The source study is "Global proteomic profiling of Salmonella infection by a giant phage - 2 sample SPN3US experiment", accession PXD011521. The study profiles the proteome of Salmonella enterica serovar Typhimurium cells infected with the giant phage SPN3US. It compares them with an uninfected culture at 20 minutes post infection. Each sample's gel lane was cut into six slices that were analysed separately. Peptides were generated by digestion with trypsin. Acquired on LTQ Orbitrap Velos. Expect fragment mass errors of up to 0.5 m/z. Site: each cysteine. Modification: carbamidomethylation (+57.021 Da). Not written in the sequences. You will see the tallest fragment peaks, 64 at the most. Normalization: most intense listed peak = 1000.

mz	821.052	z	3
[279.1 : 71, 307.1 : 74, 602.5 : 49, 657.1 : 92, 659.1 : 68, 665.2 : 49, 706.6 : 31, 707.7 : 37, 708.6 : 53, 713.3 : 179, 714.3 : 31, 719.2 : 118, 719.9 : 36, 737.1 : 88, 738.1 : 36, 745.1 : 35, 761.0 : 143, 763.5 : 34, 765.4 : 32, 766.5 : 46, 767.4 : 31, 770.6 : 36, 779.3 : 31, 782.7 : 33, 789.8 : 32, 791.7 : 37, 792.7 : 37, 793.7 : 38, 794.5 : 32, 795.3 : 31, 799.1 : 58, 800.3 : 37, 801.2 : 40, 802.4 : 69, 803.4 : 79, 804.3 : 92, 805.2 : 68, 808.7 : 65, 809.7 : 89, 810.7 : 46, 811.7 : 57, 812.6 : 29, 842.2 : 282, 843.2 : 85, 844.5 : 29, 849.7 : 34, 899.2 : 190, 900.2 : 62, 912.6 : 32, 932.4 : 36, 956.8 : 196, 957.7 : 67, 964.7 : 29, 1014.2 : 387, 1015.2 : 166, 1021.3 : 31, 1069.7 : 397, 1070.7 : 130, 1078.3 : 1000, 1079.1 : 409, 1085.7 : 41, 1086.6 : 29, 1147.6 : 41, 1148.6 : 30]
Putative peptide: YE[Methyl]QDDNPLGVIGSFTYTEKDR, probable, 85%
Elemental formula: C108H161N27O39
Calculated mass: 2460.1445 Da
Backbone bonds with an ion: 8 of 20
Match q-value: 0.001
Observed mass: 2460.134 Da
Order not shown by the fragments: Y1-E2, P7-L8, G9-I11, G12-F14, T15-R21
Assigned peaks: {"912.6": "y7", "602.5": "y10^2+", "737.1": "y13^2+", "842.2": "y15^2+", "899.2": "y16^2+", "956.8": "y17^2+", "1014.2": "y18^2+", "1078.3": "y19^2+", "719.2": "y19^3+", "307.1": "b2", "665.2": "b5", "779.3": "b6", "279.1": "a2"}